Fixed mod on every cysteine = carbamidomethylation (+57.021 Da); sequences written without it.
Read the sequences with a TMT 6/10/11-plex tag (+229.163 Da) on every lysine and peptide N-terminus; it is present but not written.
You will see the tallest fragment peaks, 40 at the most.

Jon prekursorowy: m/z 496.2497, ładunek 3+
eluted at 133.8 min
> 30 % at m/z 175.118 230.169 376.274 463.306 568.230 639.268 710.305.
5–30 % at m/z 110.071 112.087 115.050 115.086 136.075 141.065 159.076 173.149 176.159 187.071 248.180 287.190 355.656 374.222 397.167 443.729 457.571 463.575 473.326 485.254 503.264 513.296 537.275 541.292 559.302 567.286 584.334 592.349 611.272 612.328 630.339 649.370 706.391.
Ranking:
#1 S[+79.9663]GGGAAAGGESK (prob. 99%)
Theoretical neutral mass: 1485.7230 Da | Error: +2.8 ppm | Bonds covered: 9 of 11 | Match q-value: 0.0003 | Protein: proline--tRNA ligase (CHLRE_10g429100v5, A0A2K3D9Q8) | Observed mass: 1485.727 Da | Residues the ladder does not order: none
What each peak is:
463.306 y2
230.169 tag ion
639.268 b5
710.305 b6
376.274 y1
568.230 b4
706.391 y5
541.292 b5-H3PO4
612.328 b6-H3PO4
611.272 a5
649.370 y4
187.071 GE internal
592.349 y3
115.050 GG internal
159.076 GE-CO internal
397.167 b1
537.275 y11-NH3^2

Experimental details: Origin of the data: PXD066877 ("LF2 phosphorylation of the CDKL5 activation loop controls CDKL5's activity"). The sample material stems from Chlamydomonas reinhardtii. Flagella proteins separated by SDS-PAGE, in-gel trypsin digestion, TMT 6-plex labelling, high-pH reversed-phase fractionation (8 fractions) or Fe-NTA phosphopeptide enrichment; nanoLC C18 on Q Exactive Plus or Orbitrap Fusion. Conditions of this sample: method: TMT 6-plex, Q Exactive Plus. Protein digestion was performed with trypsin. Which fragmentation method? HCD.